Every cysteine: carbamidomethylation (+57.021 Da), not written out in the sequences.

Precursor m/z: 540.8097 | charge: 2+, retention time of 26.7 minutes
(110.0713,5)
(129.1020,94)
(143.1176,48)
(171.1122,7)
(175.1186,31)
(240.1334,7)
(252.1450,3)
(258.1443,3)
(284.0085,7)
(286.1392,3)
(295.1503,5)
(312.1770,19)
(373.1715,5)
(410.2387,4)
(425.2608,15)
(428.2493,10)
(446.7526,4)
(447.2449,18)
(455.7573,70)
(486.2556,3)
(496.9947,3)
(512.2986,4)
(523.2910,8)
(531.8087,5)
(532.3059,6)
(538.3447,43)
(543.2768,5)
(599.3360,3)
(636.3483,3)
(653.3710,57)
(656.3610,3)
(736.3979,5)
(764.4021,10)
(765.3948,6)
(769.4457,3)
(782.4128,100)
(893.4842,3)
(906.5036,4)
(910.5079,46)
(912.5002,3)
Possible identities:
1. GIKQ(deam)DLIHR (99%)
Elemental formula: C47H81N15O14
Calculated monoisotopic mass: 1079.6087 Da
Precursor mass error: -3.6 ppm
Explained intensity: 79%
Source protein: SAP domain-containing ribonucleoprotein (SARNP, P82979)
Protein positions: 29-37
Organism: Homo sapiens
Precursor neutral mass: 1079.605 Da
Stretches of unproven order: none
Assigned peaks: y(1) +R = 175.12, y(2) +H = 312.18, y(3) +I = 425.26, y(4) +L = 538.34, y(5) +D = 653.37, y(6) +Q(deam) = 782.41, y(7) +K = 910.51, y(7)²⁺ = 455.76, y(8)²⁺ +I = 512.30, b(2) +GI = 171.11, b(4) +KQ(deam) = 428.25, b(5) +D = 543.28, b(6) +L = 656.36, b(7) +I = 769.45, b(8) +H = 906.50, y(2)-NH3 = 295.15, y(5)-NH3 = 636.35, y(6)-H2O = 764.40, y(7)-NH3 = 893.48, y(7)-H2O²⁺ = 446.75, y(7)-NH3²⁺ = 447.24, b(4)-H2O = 410.24, a(2) = 143.12, precursor-H2O²⁺ = 531.81, int(KQ(deam)) = 258.14, int(KQ(deam)D) = 373.17, int(IKQ(deam)D) = 486.26, immonium H = 110.07, precursor-H2O²⁺ 13C = 532.31

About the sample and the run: Sample: Homo sapiens. Peptides were generated by digestion with trypsin. For these spectra the fragmentation method was HCD.